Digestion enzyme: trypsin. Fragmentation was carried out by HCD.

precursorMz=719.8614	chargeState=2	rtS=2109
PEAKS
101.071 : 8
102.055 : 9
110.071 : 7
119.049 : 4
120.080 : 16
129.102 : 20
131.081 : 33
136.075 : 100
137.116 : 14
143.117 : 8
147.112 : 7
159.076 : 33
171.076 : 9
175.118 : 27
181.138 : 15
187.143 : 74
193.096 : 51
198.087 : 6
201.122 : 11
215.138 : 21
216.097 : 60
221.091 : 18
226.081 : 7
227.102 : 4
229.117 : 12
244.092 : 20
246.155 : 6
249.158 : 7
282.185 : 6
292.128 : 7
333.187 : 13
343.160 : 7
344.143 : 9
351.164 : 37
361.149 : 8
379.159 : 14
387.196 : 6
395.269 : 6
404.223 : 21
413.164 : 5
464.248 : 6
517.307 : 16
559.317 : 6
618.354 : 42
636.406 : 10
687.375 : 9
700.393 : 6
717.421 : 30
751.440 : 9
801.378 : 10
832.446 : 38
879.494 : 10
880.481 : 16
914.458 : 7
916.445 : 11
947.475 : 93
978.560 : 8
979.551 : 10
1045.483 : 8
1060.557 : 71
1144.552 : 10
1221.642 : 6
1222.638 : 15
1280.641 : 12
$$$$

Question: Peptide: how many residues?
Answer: It has 14 residues.

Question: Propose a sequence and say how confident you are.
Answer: SAGYLDDVTLASAR
Certainty: 99%

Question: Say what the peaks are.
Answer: 131.081: a_2, 136.075: immonium Y, 159.076: b_2, 175.118: y_1, 187.143: int TL-28, 193.096: int GY-28, 198.087: b_3-18, 201.122: int VT, 215.138: int TL, 216.097: b_3, 221.091: int GY, 229.117: int LD, 246.155: y_2, 292.128: int AGY, 333.187: y_3, 344.143: int LDD, 351.164: a_4, 361.149: b_4-18, 379.159: b_4, 387.196: y_4-17, 404.223: y_4, 517.307: y_5, 618.354: y_6, 700.393: y_7-17, 717.421: y_7, 832.446: y_8, 947.475: y_9, 1060.557: y_10, 1280.641: y_12

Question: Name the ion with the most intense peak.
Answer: At m/z 136.075 the ion is immonium Y, which denotes the immonium ion of tyrosine.